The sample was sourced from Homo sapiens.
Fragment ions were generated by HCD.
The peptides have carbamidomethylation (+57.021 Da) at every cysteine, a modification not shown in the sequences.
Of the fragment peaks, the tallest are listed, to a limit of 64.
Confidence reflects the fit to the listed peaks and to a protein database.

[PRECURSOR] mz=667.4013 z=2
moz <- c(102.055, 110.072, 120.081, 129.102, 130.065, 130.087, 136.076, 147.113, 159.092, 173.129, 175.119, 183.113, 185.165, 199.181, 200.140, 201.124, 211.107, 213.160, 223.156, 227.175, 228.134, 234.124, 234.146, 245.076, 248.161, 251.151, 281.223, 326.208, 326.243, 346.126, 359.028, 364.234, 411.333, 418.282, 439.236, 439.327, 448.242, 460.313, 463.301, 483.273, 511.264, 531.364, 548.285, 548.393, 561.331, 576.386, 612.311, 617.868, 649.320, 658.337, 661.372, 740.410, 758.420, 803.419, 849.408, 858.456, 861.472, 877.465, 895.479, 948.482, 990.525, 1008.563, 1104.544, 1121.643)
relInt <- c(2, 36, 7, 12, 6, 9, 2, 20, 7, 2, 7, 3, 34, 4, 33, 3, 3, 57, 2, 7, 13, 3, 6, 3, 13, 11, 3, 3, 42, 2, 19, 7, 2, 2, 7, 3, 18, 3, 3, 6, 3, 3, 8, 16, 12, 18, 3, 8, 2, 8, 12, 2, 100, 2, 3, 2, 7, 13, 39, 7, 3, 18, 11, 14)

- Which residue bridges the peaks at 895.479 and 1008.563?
  The spacing comes out at 113.084. That corresponds to leucine or isoleucine (L/I), residue mass 113.084.

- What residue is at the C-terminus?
  K (lysine).

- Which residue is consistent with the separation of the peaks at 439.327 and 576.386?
  Gap of 137.059 observed, consistent with residue mass 137.059 for histidine (H).

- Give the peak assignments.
  147.11 is y1+; 248.16 is y2+; 548.29 is y5+; 661.37 is y6+; 758.42 is y7+; 895.48 is y8+; 448.24 is y8++; 1008.56 is y9+; 1121.64 is y10+; 561.33 is y10++; 617.87 is y11++; 213.16 is b2+; 326.24 is b3+; 439.33 is b4+; 576.39 is b5+; 129.10 is y1-H2O+; 130.09 is y1-NH3+; 740.41 is y7-H2O+; 877.47 is y8-H2O+; 439.24 is y8-H2O++; 185.17 is a2+; 411.33 is a4+; 548.39 is a5+; 199.18 is int LL-CO; 223.16 is int LH-CO; 227.18 is int LL; 228.13 is int LGG; 251.15 is int LH; 364.23 is int LLH; 511.26 is int PLGGW; 612.31 is int PLGGWT; 110.07 is imm. H; 159.09 is imm. W

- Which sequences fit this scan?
  VLLLHPLGGWTK
Match probability: 99%

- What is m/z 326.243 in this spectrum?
  Peak at m/z 326.243, assigned b3+: the first 3 residues (VLL), charge 1+.

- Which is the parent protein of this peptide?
  Bifunctional 3'-phosphoadenosine 5'-phosphosulfate synthase 1 (PAPSS1, O43252), residues 448 to 459; number of other genes with the same peptide: 1.

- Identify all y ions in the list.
  y1, y2, y5, y6, y7, y8, y9, y10 and y11.

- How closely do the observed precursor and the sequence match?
  The calculated m/z equals 667.4032; accordingly, the error equals -2.8 ppm.